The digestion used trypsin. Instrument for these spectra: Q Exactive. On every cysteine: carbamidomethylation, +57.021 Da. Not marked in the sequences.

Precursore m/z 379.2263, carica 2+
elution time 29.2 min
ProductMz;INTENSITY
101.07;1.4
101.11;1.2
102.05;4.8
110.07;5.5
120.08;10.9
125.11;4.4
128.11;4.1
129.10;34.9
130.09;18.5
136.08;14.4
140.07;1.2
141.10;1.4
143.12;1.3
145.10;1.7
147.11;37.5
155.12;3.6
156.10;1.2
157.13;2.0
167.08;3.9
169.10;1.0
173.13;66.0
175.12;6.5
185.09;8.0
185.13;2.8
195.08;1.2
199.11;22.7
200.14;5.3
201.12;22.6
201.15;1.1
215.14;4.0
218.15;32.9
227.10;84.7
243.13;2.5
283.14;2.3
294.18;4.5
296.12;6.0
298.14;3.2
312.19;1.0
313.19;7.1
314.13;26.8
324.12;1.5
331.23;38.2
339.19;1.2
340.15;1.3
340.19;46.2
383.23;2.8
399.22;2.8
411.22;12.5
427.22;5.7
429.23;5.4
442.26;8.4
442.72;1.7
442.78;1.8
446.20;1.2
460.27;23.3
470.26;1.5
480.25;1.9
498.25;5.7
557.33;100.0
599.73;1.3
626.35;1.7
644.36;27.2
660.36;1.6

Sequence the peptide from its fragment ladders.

Taking the precursor at m/z 379.2263 with its charge of 2+, we get a neutral mass of 756.438 Da.

y ions, from the C-terminus, starting at water plus a proton (19.018):
y1 147.11: +128.09 = K
y2 218.15: +71.04 = A
y3 331.23: +113.08 = L/I
y4 460.27: +129.04 = E
y5 557.33: +97.06 = P
y6 644.36: +87.03 = S
End of the y ladder to MH+: 113.09 = L/I

With a proton (1.007) as the starting point, the b ladder from the N-terminus reads:
b2 201.12: +200.11 = a gap consistent with L/I + S, or T + V
b4 427.22: +226.10 = a gap consistent with E + P
Delta mass, final b ion to full peptide (MH+ minus water): 312.21 = possibly R + R

Peptide match ISPELAK; calc. mass 756.438 Da. The ladders do not distinguish L from I.

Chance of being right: 0.99
Annotated peaks: y1 = 147.11, y2 = 218.15, y3 = 331.23, y4 = 460.27, y5 = 557.33, y6 = 644.36, b2 = 201.12, b4 = 427.22, y1-H2O = 129.10, y1-NH3 = 130.09, y2-H2O = 200.14, y4-H2O = 442.26, y6-H2O = 626.35, a2 = 173.13, a4 = 399.22, int LA-CO = 157.13, int SP-H2O = 167.08, int SP = 185.09, int LA = 185.13, int PE-CO = 199.11, int EL-CO = 215.14, int PE = 227.10, int EL = 243.13, int SPE-H2O = 296.12, int SPE = 314.13, int PEL = 340.19, int PELA = 411.22, immonium K = 101.11, immonium E = 102.05